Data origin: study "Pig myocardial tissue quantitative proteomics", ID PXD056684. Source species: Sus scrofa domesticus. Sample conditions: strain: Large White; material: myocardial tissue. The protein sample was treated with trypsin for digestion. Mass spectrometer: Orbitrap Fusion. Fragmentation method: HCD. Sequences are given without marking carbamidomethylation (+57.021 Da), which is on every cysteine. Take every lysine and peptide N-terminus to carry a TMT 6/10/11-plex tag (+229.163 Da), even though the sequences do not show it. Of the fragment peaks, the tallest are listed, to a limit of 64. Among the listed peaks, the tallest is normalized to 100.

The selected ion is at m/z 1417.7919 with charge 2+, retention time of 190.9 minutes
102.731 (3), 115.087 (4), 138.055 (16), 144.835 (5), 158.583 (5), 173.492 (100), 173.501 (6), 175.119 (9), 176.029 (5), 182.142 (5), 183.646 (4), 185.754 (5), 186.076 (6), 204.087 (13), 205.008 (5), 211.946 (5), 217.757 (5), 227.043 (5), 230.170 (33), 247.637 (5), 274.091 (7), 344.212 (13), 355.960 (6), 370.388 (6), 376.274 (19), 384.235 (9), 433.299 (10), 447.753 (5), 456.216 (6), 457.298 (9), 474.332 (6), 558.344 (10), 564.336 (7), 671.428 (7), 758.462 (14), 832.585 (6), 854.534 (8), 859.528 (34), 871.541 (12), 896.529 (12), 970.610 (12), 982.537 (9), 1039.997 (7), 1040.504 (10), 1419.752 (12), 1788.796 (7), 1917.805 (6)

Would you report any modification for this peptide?
No, none.

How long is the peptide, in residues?
The peptide is 23 residues long.

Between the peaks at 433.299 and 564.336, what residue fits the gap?
Measured gap 131.037 versus residue mass 131.040: a match to methionine (M).

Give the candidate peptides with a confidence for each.
NITLSLVANPSHLEAADPVVMGK
Est. probability: 99%

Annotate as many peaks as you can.
y6 = 859.528; cleaved tag = 230.170; y1 = 376.274; b5 = 758.462; b1 = 344.212; b6 = 871.541; b7 = 970.610; y2 = 433.299; b3 = 558.344; b2 = 457.298; y17^2 = 982.537; b4 = 671.428; y3 = 564.336

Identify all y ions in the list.
y1, y2, y3, y6 and y17.

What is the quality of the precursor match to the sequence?
The calculated m/z is 1417.7961, so the error is -3.0 ppm.

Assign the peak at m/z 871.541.
The peak at m/z 871.541 comes from b6, that is, the first 6 residues (NITLSL), charge 1+.